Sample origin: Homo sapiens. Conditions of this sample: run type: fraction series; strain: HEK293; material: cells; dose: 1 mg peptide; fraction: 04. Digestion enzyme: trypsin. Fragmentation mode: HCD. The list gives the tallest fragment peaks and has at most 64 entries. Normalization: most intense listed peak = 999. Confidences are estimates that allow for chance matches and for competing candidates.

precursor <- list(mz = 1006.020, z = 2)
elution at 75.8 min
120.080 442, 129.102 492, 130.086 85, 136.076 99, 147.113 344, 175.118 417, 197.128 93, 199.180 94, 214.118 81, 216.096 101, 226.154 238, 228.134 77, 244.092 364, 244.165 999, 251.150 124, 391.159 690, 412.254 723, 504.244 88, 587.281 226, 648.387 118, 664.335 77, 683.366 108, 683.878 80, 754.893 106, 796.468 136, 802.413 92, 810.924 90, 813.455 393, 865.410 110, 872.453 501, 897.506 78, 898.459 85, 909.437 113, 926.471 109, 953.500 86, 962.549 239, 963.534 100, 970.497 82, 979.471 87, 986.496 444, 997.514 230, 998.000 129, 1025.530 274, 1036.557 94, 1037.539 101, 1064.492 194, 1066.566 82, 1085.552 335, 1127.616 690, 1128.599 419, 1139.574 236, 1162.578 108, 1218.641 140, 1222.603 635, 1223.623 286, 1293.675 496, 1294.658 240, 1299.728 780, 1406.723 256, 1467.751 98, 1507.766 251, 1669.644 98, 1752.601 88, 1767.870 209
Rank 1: NEFITLAHVNPQ(deam)SFPAPK 90%
Mods: deamidation on Q12 | Explained intensity: 59% | Precursor neutral mass: 2010.025 Da | Residues whose order the peaks leave open: N1-E2, P11-F14, P15-A16
Fragment ions:
147.113 y1
244.165 y2
412.254 y4
872.453 y8
986.496 y9
1085.552 y10
1222.603 y11
1293.675 y12
1406.723 y13
1507.766 y14
244.092 b2
391.159 b3
504.244 b4
926.471 b8
1025.530 b9
1139.574 b10
1767.870 b16
129.102 y1-H2O
130.086 y1-NH3
226.154 y2-H2O
802.413 y15-NH3++
587.281 b5-H2O
909.437 b8-NH3
1218.641 b11-H2O
216.096 a2
997.514 precursor-NH3++
214.118 int(VN)
120.080 imm F